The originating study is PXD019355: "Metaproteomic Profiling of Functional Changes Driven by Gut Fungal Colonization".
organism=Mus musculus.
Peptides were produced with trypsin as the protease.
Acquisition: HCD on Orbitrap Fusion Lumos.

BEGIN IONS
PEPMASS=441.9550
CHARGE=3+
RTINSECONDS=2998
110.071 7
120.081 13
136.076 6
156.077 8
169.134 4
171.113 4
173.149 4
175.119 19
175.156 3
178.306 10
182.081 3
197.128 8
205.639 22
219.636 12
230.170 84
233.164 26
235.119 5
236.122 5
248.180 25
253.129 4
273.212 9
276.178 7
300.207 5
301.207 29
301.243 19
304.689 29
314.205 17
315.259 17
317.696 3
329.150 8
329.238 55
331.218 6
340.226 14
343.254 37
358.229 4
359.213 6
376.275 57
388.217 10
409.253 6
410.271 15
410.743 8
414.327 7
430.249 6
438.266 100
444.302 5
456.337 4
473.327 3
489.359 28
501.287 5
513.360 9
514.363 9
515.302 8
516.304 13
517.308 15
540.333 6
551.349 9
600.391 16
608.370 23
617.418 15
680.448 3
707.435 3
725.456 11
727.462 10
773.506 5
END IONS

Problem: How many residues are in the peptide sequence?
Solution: Peptide length = 8 residues.

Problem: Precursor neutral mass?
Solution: 1322.843 Da. Working: subtract the proton mass 1.00728 from the m/z, then multiply by 3.

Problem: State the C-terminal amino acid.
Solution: Lysine, written K.

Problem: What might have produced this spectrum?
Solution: [TMT6plex]-AHLGVQIK[TMT6plex] - almost certain

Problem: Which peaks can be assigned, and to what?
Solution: 110.071 = H immonium, 219.636 = b2²⁺, 230.170 = cleaved tag, 273.212 = a1, 276.178 = b3²⁺, 301.207 = b1, 304.689 = b4²⁺, 376.275 = y1, 410.271 = a2, 438.266 = b2, 489.359 = y2, 551.349 = b3, 600.391 = y3-NH3, 608.370 = b4, 617.418 = y3, 707.435 = b5, 773.506 = y5

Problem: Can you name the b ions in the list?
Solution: b1, b2, b3, b4 and b5.

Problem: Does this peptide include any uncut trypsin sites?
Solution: No missed cleavages.